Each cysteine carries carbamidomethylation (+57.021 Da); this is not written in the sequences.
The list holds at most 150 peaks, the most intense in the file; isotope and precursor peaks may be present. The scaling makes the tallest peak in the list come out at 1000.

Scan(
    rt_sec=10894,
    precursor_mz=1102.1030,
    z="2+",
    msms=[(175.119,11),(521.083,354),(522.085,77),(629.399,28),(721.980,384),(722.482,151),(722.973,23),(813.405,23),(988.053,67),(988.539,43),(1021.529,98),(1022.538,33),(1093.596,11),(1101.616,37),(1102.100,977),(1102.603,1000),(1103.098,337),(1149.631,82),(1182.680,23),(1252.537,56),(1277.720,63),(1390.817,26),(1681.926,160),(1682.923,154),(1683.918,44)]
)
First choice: LDGAVEEVIKKGGYDLVLER [strong]
Calculated mass: 2202.1896 Da
Backbone bonds with an ion: 7 of 19
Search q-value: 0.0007
Protein's organism: Pseudomonas putida
Observed mass: 2202.191 Da
Order not shown by the fragments: L1-D2, G3-V8, G12-D15, L16-E19
Peak assignments: [(175.119, "y1"), (629.399, "y5"), (813.405, "b8"), (988.053, "y18++"), (1021.529, "y9"), (1022.538, "y9 13C"), (1093.596, "parent-NH3++"), (1102.100, "parent++"), (1102.603, "parent++ 13C"), (1103.098, "parent++ 13C2"), (1149.631, "y10"), (1182.680, "b11"), (1277.720, "y11"), (1390.817, "y12")]

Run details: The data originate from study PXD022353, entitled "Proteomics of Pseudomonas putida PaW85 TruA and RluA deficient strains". The sample comes from Pseudomonas putida KT2440. Experimental condition: strain: PaW85 (KT2440 isogenic); material: whole cells; genotype: truA deletion; medium: M9 glucose + casamino acids; time: mid-log phase. Enzyme: trypsin. Measurements were performed with LTQ Orbitrap XL as the instrument.